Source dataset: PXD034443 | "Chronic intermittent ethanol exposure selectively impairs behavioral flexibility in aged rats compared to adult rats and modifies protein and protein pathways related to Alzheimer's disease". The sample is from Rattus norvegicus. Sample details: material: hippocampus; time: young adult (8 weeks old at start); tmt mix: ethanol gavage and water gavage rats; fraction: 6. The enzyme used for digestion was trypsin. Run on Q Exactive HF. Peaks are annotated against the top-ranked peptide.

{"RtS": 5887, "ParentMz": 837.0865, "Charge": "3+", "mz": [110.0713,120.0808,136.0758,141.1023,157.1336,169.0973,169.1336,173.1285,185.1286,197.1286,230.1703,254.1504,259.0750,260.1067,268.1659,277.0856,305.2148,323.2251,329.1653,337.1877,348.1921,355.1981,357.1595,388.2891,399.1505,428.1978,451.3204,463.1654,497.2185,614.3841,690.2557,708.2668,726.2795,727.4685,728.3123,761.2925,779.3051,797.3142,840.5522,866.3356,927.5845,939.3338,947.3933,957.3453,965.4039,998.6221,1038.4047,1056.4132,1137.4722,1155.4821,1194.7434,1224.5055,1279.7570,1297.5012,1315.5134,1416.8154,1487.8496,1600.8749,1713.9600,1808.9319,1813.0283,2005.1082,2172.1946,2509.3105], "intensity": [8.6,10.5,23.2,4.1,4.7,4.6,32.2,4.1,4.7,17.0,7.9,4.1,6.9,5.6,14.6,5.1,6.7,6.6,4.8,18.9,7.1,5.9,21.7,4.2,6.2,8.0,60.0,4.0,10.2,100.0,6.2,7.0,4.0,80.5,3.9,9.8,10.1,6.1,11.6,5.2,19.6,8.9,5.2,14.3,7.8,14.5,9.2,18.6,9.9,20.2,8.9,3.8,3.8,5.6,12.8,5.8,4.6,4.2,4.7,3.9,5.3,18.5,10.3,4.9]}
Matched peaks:
451.3204 y1+ +K[+304.2071]
614.3841 y2+ +Y
727.4685 y3+ +L
840.5522 y4+ +I
927.5845 y5+ +S
998.6221 y6+ +A
1194.7434 y8+ +PV
277.0856 b2+ +EM[+15.9949]
726.2795 b7+
797.3142 b8+ +A
957.3453 b9+ +C[+57.0215]
1056.4132 b10+ +V
1155.4821 b11+ +V
1315.5134 b12+ +C[+57.0215]
259.0750 b2-H2O+
463.1654 b4-H2O+
708.2668 b7-H2O+
779.3051 b8-H2O+
939.3338 b9-H2O+
1038.4047 b10-H2O+
1137.4722 b11-H2O+
1297.5012 b12-H2O+
169.1336 int PV-CO
197.1286 int PV
260.1067 int C[+57.0215]V
268.1659 int PVA
355.1981 int PVAS
357.1595 int VC[+57.0215]P
428.1978 int C[+57.0215]PVA
120.0808 Imm-F
136.0758 Imm-Y
305.2148 whole tag
What it could be:
#1 EM[+15.9949]FGSGTAC[+57.0215]VVC[+57.0215]PVASILYK[+304.2071] [99%]
Mods: oxidation on M2, carbamidomethylation on C9, carbamidomethylation on C12 and a TMTpro tag on K20
Calculated monoisotopic mass: 2508.2387 Da
Precursor error: -0.4 ppm
Explained intensity: 74%
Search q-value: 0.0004
Measured neutral mass: 2508.238 Da
Residues whose order the peaks leave open: E1-M2, F3-T7, P13-V14